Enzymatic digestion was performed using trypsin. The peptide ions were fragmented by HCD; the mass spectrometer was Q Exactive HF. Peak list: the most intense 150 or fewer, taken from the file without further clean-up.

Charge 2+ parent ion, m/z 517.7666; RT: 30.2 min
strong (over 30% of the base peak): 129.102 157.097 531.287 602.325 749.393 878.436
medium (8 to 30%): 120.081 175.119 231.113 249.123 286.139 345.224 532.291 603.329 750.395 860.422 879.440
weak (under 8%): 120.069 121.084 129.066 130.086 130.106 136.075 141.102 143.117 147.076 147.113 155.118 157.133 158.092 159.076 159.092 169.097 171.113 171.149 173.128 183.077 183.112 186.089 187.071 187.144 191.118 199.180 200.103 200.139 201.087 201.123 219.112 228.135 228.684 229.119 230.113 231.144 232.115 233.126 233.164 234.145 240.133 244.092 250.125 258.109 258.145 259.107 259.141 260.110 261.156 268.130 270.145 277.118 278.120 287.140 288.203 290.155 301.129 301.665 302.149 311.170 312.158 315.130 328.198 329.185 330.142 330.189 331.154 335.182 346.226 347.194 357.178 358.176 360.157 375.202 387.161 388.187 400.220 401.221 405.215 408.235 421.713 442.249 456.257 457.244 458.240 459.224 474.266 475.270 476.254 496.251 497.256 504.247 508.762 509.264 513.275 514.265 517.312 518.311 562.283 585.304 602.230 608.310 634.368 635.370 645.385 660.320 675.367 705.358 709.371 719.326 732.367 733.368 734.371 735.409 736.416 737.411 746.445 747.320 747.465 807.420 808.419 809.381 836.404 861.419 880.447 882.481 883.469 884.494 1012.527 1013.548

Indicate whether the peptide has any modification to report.
No.

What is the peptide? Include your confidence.
1. GVEFAGEGIR: near certain

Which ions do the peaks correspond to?
Imm-F (120.081), Imm-F 13C (121.084), int. AG (129.066), a2 (129.102), a2 13C (130.106), int. GI-28 (143.117), b2 (157.097), y1-17 (158.092), int. GE-28 (159.076), int. GI (171.113), y1 (175.119), int. GE (187.071), int. FA-28 (191.118), int. VE-28 (201.123), int. FA (219.112), int. VE (229.119), int. GEG (244.092), int. EF-28 (249.123), int. EF-28 13C (250.125), int. AGE (258.109), a3 (258.145), int. EF-18 (259.107), int. EF-18 13C (260.110), b3-18 (268.130), int. EF (277.118), int. EF 13C (278.120), b3 (286.139), b3 13C (287.140), y2 (288.203), y6(2+) (301.665), int. AGEG (315.130), y3-17 (328.198), y3 (345.224), y3 13C (346.226), int. GEGI (357.178), y7(2+) (375.202), y4-18 (456.257), y4-17 (457.244), y4 (474.266), y4 13C (475.270), b5 (504.247), parent-18(2+) (508.762), parent-18(2+) 13C (509.264), y5-18 (513.275), y5-17 (514.265), y5 (531.287), y5 13C (532.291), y6-17 (585.304), y6 (602.325), y6 13C (603.329), y7-17 (732.367), y7-17 13C (733.368), y7 (749.393), y7 13C (750.395), y8 (878.436), y8 13C (879.440), y8 13C2 (880.447)

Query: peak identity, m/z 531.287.
m/z 531.287 is assigned as y5, that is, the last 5 residues (GEGIR), charge 1+.

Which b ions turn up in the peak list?
b2, b3 and b5.

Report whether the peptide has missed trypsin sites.
Zero.

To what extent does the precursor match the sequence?
Calculated m/z 517.7669 implies an error of -0.6 ppm.